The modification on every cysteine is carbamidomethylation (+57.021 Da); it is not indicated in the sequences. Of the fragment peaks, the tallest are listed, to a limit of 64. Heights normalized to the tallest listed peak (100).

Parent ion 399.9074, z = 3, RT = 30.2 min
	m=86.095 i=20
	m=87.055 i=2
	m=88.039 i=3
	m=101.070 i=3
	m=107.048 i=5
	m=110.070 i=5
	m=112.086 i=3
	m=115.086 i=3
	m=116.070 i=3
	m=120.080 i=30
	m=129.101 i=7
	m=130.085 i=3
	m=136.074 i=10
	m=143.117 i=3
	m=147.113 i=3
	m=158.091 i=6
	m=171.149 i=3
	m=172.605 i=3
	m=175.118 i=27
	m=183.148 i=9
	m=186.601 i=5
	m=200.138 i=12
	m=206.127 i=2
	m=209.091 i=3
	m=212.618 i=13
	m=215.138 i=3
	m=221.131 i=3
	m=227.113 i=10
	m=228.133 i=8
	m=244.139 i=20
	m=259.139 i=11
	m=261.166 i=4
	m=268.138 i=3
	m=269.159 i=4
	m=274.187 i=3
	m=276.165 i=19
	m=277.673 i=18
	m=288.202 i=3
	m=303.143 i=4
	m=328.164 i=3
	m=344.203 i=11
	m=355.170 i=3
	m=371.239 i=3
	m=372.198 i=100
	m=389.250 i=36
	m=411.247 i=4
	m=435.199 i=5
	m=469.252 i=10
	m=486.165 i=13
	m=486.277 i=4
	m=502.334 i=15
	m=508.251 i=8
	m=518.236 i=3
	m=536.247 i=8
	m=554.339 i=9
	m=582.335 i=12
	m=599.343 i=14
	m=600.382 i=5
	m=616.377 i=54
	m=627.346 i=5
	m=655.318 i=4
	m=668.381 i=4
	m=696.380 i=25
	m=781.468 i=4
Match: SRQPINIITR
Estimated confidence: almost certain, 99%
Alternatives: nothing close
Modifications: none; Mass error: +1.2 ppm; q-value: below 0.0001; Measured neutral mass: 1196.700 Da
Peak identities:
	m=86.095 i=20 immonium L/I
	m=87.055 i=2 immonium N
	m=88.039 i=3 ?
	m=101.070 i=3 immonium Q
	m=107.048 i=5 ?
	m=110.070 i=5 ?
	m=112.086 i=3 immonium R-NH3
	m=115.086 i=3 ?
	m=116.070 i=3 ?
	m=120.080 i=30 ?
	m=129.101 i=7 ?
	m=130.085 i=3 ?
	m=136.074 i=10 ?
	m=143.117 i=3 ?
	m=147.113 i=3 ?
	m=158.091 i=6 y1-NH3
	m=171.149 i=3 ?
	m=172.605 i=3 ?
	m=175.118 i=27 y1
	m=183.148 i=9 ?
	m=186.601 i=5 b3^2
	m=200.138 i=12 int IN-CO
	m=206.127 i=2 ?
	m=209.091 i=3 ?
	m=212.618 i=13 ?
	m=215.138 i=3 int IT
	m=221.131 i=3 ?
	m=227.113 i=10 b2-NH3
	m=228.133 i=8 int IN
	m=244.139 i=20 b2
	m=259.139 i=11 y2-NH3
	m=261.166 i=4 ?
	m=268.138 i=3 ?
	m=269.159 i=4 ?
	m=274.187 i=3 ?
	m=276.165 i=19 y2
	m=277.673 i=18 ?
	m=288.202 i=3 ?
	m=303.143 i=4 ?
	m=328.164 i=3 ?
	m=344.203 i=11 a3
	m=355.170 i=3 b3-NH3
	m=371.239 i=3 y3-H2O
	m=372.198 i=100 b3
	m=389.250 i=36 y3
	m=411.247 i=4 ?
	m=435.199 i=5 ?
	m=469.252 i=10 b4
	m=486.165 i=13 ?
	m=486.277 i=4 ?
	m=502.334 i=15 y4
	m=508.251 i=8 ?
	m=518.236 i=3 ?
	m=536.247 i=8 ?
	m=554.339 i=9 a5
	m=582.335 i=12 b5
	m=599.343 i=14 y5-NH3
	m=600.382 i=5 ?
	m=616.377 i=54 y5
	m=627.346 i=5 ?
	m=655.318 i=4 ?
	m=668.381 i=4 a6
	m=696.380 i=25 b6
	m=781.468 i=4 ?

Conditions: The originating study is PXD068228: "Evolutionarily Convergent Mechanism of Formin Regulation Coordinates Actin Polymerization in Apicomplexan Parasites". Derived from Toxoplasma gondii ME49. Sample conditions: strain: ME49; extract: in-gel tryptic digest. Proteins were subjected to digestion with trypsin. These spectra were measured on Orbitrap Eclipse.